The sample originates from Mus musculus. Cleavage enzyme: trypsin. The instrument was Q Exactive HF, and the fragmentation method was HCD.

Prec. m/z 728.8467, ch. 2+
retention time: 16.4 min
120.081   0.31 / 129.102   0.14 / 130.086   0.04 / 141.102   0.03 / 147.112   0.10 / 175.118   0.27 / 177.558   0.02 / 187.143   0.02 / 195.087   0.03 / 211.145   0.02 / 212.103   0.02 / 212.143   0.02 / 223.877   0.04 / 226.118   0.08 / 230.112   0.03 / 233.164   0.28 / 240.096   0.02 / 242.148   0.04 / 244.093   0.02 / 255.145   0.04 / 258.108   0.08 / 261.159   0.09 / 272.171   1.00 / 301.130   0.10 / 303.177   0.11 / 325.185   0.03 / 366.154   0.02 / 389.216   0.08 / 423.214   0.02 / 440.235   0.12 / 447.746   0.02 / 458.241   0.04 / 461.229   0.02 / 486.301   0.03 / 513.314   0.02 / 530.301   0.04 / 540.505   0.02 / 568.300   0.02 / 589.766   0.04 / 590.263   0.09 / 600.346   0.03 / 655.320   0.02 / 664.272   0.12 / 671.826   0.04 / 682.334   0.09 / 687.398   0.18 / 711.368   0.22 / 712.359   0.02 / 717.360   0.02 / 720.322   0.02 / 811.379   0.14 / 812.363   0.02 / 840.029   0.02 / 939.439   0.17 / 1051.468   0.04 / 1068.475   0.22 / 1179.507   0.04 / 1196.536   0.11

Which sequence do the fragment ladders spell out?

For the precursor at m/z 728.8467 in charge state 2+, the neutral mass is 1455.679 Da.

The y series goes from the C-terminus, and its starting value is water plus a proton (19.018):
y1 175.118: +156.100 = R
y2 303.177: +128.059 = Q
y3 440.235: +137.058 = H
y4 568.300: +128.065 = Q
y5 682.334: +114.034 = N
y6 811.379: +129.045 = E
y7 939.439: +128.060 = Q
y8 1068.475: +129.036 = E
y9 1196.536: +128.061 = Q
MH+ - last y ion: 260.15 = a gap that could be F + L/I

b series read N-terminus first; origin at a proton (1.007):
b2 261.159: +260.152 = a gap that could be F + L/I
b3 389.216: +128.057 = Q

Putting the steps together: <260.152>QEQENQHQR. This is not a full sequence.

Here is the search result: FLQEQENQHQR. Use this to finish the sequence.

The gap of 260.152 is FL, calculated 260.152.
Whole peptide: calculated 1455.685 Da, measured 1455.679.

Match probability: 0.99
Peak labels: {"120.081": "immonium F", "175.118": "y1+", "230.112": "internal QE-CO", "233.164": "a2+", "240.096": "internal QE-H2O", "242.148": "internal LQ", "244.093": "internal EN", "258.108": "internal QE", "261.159": "b2+", "303.177": "y2+", "389.216": "b3+", "440.235": "y3+", "568.300": "y4+", "589.766": "y9-H2O++", "590.263": "y9-NH3++", "655.320": "y10++", "682.334": "y5+", "811.379": "y6+", "939.439": "y7+", "1068.475": "y8+", "1179.507": "y9-NH3+", "1196.536": "y9+"}